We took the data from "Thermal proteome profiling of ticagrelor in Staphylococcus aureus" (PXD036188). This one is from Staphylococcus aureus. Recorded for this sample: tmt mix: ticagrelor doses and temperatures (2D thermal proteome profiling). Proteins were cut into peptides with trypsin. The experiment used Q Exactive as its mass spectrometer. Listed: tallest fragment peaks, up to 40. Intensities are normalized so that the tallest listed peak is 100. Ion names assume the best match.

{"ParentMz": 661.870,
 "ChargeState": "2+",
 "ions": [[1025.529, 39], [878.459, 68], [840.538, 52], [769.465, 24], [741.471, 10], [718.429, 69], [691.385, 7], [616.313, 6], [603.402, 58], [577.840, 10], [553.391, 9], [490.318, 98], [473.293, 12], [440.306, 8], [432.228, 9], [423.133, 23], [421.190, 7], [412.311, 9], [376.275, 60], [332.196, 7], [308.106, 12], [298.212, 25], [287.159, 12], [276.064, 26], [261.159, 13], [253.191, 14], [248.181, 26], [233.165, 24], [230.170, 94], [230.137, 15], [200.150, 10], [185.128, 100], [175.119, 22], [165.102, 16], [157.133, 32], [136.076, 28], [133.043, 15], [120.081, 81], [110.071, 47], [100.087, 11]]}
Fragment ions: 185.128 is b2; 490.318 is y2; 230.170 is intact tag; 120.081 is Imm-F; 718.429 is y4; 878.459 is y5; 376.275 is y1; 603.402 is y3; 1025.529 is y6; 157.133 is a2; 276.064 is internal C[+57.0215]D; 298.212 is b3; 233.165 is internal LF-CO; 423.133 is internal FC[+57.0215]D; 133.043 is Imm-C(cam); 261.159 is internal LF; 473.293 is y2-NH3; 308.106 is internal FC[+57.0215]; 332.196 is internal ALF; 421.190 is internal LFC[+57.0215]
Best match: IALFC[+57.0215]DINK[+229.1629]
Chance of being right: 99%
Modifications: carbamidomethylation on C5 and a TMT 6/10/11-plex tag on K9
Formula: C57[13C]4H100N13[15N]O16S
Calculated monoisotopic mass: 1321.7267 Da
Bonds covered: 7 of 8
Precursor neutral mass: 1321.725 Da